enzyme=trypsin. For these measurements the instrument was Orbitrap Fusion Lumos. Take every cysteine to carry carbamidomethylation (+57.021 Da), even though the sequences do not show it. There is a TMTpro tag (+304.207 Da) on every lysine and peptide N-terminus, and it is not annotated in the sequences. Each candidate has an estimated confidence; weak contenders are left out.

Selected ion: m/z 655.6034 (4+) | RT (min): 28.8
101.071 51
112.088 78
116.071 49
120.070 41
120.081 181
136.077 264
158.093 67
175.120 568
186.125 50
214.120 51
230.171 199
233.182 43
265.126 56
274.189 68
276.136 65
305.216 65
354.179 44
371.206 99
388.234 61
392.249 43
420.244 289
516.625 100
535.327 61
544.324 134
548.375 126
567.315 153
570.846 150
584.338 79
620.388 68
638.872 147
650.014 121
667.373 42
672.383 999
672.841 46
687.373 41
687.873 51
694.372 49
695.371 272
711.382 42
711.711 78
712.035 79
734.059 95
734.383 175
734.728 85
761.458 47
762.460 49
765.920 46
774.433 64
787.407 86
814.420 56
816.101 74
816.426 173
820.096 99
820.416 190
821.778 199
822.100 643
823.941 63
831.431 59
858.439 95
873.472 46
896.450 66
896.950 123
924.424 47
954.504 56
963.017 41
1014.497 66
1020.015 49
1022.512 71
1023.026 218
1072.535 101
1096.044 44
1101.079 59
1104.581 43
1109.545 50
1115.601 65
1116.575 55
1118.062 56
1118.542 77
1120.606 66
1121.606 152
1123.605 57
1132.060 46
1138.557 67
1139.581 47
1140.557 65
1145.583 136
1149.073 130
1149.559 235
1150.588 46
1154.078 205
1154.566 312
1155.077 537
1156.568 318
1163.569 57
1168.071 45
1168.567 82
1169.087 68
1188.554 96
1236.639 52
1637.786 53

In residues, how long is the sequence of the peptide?
Its length is 17 residues.

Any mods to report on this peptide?
No, there is none to report.

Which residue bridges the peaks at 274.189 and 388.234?
The distance between the peaks is 114.045, which fits the residue mass of asparagine (N), 114.043.

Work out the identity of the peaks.
y1 +R: 175.120
y2 +V: 274.189
y3 +N: 388.234
y5 +GV: 544.324
y6 +Q: 672.383
y7 +D: 787.407
y9^2 +GK: 638.872
y11^2 +RD: 774.433
y11^3: 516.625
y14^2 +YVD: 963.017
y16^3 +FQ: 734.059
b1 +D: 420.244
b2 +F: 567.315
b3 +Q: 695.371
b4 +Y: 858.439
b6 +VD: 1072.535
b11^3: 650.014
b13^3 +QG: 711.711
b14^2 +V: 1116.575
y1-17: 158.093
y3-17: 371.206
y10-18^2: 687.373
y10-17^2: 687.873
y11-17^2: 765.920
y14-17^2: 954.504
a1: 392.249
a3: 667.373
immonium Q: 101.071
immonium R-17: 112.088
immonium F: 120.081
immonium Y: 136.077
tag ion: 305.216

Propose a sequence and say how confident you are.
DFQYVDRDGKDQGVNVR
How sure: 0.99